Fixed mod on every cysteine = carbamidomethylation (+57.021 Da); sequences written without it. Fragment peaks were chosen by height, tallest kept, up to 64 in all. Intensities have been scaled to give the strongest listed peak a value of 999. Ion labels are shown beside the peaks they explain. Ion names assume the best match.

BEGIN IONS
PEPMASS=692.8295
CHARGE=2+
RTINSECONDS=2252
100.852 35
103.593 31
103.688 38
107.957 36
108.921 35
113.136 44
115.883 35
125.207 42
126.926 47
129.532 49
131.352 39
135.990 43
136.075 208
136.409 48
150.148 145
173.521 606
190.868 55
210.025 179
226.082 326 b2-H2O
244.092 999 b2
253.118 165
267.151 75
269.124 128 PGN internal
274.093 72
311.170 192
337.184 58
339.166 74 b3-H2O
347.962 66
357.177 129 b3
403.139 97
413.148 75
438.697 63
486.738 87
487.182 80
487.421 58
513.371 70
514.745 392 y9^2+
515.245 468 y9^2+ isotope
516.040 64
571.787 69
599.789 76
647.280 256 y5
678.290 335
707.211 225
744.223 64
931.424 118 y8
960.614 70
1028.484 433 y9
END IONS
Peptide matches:
- ENIPGNLPNECK [fairly confident, 90%]
Modifications: only the fixed ones | Elemental formula: C57H93N17O21S | Matched intensity: 47% | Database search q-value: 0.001 | Neutral mass: 1383.644 Da | Residues the ladder does not order: E1-N2, G5-L7, P8-K12

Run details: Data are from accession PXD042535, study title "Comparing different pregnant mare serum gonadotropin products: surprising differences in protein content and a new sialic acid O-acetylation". Sample organism: Equus caballus. Enzymatic digestion was performed using trypsin. Data acquired on Q Exactive.